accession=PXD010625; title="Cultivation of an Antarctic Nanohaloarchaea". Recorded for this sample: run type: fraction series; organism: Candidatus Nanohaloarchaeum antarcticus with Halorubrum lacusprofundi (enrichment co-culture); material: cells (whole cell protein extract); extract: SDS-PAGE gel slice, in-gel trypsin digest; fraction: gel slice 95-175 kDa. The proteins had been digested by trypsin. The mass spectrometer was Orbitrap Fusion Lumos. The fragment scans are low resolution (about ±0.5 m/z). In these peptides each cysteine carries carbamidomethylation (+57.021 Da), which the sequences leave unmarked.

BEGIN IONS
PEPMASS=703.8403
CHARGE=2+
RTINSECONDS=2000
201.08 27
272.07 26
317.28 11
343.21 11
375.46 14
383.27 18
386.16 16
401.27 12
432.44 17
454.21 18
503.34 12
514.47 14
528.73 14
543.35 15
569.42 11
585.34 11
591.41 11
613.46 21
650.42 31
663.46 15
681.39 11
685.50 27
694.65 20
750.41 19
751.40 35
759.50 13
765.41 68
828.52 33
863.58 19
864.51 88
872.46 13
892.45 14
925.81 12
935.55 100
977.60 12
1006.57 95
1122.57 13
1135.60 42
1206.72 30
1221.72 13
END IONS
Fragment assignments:
y3: 317.28
y4: 432.44
y5: 503.34
y6: 650.42
y7: 765.41
y8: 864.51
y9: 935.55
y10: 1006.57
y11: 1135.60
y12: 1206.72
b2: 201.08
b3: 272.07
b4: 401.27
b6: 543.35
b5-H2O: 454.21
b4-H2O or y7++: 383.27
Shortlist:
1. EAAEAAVDFADGLK, high, 99%
Modifications: none; Calculated monoisotopic mass: 1405.6725 Da; Error: -4.6 ppm; Bond coverage: 10 of 13; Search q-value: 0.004; Neutral mass: 1405.666 Da